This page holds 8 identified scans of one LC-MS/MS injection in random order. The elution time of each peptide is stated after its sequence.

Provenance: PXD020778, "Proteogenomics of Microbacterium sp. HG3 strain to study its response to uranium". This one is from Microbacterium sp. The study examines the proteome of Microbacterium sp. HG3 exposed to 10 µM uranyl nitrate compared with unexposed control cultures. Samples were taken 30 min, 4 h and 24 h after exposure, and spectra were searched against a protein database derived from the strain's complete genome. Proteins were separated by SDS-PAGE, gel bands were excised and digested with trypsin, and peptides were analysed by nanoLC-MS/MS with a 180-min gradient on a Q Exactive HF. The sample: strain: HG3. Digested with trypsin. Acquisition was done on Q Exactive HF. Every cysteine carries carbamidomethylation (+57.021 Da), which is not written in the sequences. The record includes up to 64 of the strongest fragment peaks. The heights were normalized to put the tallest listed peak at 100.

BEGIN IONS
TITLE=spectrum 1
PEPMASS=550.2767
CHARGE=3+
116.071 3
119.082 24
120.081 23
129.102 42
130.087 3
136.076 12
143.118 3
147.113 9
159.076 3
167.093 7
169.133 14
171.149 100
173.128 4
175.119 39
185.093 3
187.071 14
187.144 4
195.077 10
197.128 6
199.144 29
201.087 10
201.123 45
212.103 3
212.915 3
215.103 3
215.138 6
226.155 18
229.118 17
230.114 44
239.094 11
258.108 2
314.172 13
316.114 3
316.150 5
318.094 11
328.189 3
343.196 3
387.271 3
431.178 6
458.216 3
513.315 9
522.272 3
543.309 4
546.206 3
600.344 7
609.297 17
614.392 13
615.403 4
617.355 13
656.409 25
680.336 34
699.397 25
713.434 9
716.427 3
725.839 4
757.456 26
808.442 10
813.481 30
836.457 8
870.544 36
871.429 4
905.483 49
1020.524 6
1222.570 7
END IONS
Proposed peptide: VVDLSDDPKASAFER, almost certain, 99%
Annotated peaks:
171.149  a_2
905.483  y_8
175.119  y_1
680.336  y_6
199.144  b_2
120.081  immonium F
609.297  y_5
314.172  b_3
318.094  internal-SDD
808.442  y_7
1222.570  y_11
431.178  internal-DLSD
1020.524  y_9
316.150  internal-DLS
725.839  y_13++
522.272  y_4
328.189  internal-VDL
Likely interfering peptide: TQITPTAVIR, charge 2, m/z 550.33; its peaks: b_2 230.114, b_3 343.196, y_3 387.271, y_6 656.409, y_7 757.456, y_8 870.544
RT (min): 41.3

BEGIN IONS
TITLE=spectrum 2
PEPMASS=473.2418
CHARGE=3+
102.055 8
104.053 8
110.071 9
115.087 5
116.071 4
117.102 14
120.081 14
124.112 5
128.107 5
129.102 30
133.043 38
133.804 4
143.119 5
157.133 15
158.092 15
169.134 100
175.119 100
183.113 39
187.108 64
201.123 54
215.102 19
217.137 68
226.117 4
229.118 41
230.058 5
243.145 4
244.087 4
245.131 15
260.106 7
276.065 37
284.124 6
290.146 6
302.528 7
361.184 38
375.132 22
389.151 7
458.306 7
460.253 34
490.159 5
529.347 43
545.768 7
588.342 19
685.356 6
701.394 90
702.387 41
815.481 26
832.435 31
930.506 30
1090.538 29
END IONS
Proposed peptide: LDVCDINKVADR, almost certain, 99%
Annotated peaks:
175.119  y_1
201.123  a_2
702.387  y_6
229.118  b_2
361.184  y_3
133.043  immonium C(cam)
460.253  y_4
930.506  y_8
1090.538  y_9
815.481  y_7
375.132  internal-DVC
588.342  y_5
158.092  y_1-NH3
389.151  internal-CDI
545.768  y_9++
290.146  y_2
685.356  y_6-NH3
490.159  internal-DVCD
RT (min): 44.8

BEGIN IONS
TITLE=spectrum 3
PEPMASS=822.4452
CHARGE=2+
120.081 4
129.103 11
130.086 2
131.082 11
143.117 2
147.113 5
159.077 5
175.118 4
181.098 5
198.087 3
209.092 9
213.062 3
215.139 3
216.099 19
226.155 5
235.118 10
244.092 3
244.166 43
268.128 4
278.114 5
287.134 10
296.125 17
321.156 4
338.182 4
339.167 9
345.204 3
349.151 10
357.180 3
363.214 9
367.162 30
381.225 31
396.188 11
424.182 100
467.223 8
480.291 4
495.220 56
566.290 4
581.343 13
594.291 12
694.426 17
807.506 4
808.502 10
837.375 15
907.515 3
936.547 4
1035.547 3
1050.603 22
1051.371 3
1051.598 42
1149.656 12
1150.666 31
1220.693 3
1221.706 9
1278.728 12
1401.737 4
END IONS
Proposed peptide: (-17.03)-QPSAGAVNEILTVHPK, almost certain, 99%
Annotated peaks:
424.182  b_5
495.220  b_6
244.166  y_2
381.225  y_3
367.162  b_4
1050.603  y_9
216.099  internal-SAG
296.125  b_3
694.426  y_6
837.375  b_9
581.343  y_5
594.291  b_7
1149.656  y_10
396.188  a_5
129.103  y_1-H2O
131.082  internal-SA-CO
349.151  b_4-H2O
235.118  internal-HP
287.134  internal-SAGA
339.167  a_4
363.214  y_3-H2O
209.092  b_2
467.223  a_6
226.155  y_2-H2O
278.114  b_3-H2O
147.113  y_1
181.098  a_2
159.077  internal-SA
807.506  y_7
480.291  y_4
338.182  internal-TVH
566.290  a_7
268.128  a_3
936.547  y_8
1220.693  y_11
198.087  internal-SAG-H2O
215.139  internal-LT
244.092  internal-NE
130.086  y_1-NH3
RT (min): 73.7

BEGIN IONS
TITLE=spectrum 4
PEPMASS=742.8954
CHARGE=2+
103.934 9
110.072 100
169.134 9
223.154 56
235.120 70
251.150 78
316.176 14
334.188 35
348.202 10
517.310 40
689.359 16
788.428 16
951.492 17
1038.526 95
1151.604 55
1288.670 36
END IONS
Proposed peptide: VPHLSYVGDATIGR, almost certain, 99%
Annotated peaks:
110.072  immonium H
1038.526  y_10
251.150  internal-HL
235.120  internal-PH
223.154  internal-HL-CO
1151.604  y_11
517.310  y_5
1288.670  y_12
334.188  b_3
951.492  y_9
788.428  y_8
689.359  y_7
316.176  b_3-H2O
348.202  internal-PHL
169.134  a_2
RT (min): 46.0

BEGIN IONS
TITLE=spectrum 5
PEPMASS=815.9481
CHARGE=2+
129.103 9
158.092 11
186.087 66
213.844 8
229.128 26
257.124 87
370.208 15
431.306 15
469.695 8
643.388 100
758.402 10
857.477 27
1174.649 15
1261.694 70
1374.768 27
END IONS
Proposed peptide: NAAISGFIVDPDRKK, almost certain, 99%
Annotated peaks:
643.388  y_5
257.124  b_3
1261.694  y_11
186.087  b_2
857.477  y_7
1374.768  y_12
229.128  a_3
370.208  b_4
1174.649  y_10
431.306  y_3
158.092  a_2
758.402  y_6
129.103  y_1-H2O
RT (min): 38.1

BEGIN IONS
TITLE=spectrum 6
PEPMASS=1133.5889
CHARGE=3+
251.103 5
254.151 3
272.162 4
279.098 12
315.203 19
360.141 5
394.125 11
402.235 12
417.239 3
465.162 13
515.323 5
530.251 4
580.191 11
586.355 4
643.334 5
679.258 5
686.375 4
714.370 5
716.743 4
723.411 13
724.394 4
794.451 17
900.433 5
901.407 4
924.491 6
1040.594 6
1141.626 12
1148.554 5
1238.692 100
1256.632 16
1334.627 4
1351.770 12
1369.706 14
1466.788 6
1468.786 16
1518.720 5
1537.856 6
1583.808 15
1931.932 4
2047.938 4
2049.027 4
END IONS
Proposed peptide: AVTEELAGEKIDIVDYDADLPTFVAHALSPAK, almost certain, 99%
Annotated peaks:
1238.692  y_12
315.203  y_3
794.451  y_8
1256.632  b_12
1468.786  b_14
1583.808  b_15
1369.706  b_13
723.411  y_7
465.162  internal-DYDA
1141.626  b_11
279.098  internal-DY
1351.770  y_13
402.235  y_4
394.125  internal-DYD
1537.856  y_15
1466.788  y_14
1040.594  y_10
714.370  b_7
251.103  internal-DY-CO
360.141  internal-TEE
515.323  y_5
643.334  b_6
900.433  b_9
2047.938  b_19
272.162  b_3
586.355  y_6
530.251  b_5
686.375  a_7
254.151  b_3-H2O
RT (min): 107.1

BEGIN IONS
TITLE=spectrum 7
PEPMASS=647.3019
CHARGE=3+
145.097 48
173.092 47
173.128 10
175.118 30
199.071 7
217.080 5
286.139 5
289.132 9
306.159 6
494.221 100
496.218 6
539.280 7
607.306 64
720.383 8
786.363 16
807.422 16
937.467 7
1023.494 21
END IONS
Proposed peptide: TAVDGINDMSESLLGMMR, almost certain, 99%
Annotated peaks:
494.221  y_4
607.306  y_5
145.097  a_2
173.092  b_2
175.118  y_1
1023.494  y_9
786.363  b_8
807.422  y_7
289.132  y_2-NH3
720.383  y_6
199.071  internal-SE-H2O
539.280  b_6-H2O
306.159  y_2
286.139  internal-AVD
217.080  internal-SE
RT (min): 111.4

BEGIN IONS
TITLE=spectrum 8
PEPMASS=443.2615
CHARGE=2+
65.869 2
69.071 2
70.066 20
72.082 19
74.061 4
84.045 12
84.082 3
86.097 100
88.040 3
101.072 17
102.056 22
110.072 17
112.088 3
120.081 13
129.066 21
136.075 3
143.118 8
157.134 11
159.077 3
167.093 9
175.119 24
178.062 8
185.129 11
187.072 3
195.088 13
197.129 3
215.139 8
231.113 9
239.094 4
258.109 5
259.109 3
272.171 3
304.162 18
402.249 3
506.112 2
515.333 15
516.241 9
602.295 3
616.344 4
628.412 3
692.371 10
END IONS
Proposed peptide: GAEIIQVR, almost certain, 99%
Annotated peaks:
86.097  immonium L/I
175.119  y_1
102.056  immonium E
129.066  b_2
72.082  immonium V
101.072  a_2
515.333  y_4
84.045  immonium E-H2O
258.109  b_3
628.412  y_5
112.088  immonium R-NH3
402.249  y_3
RT (min): 33.0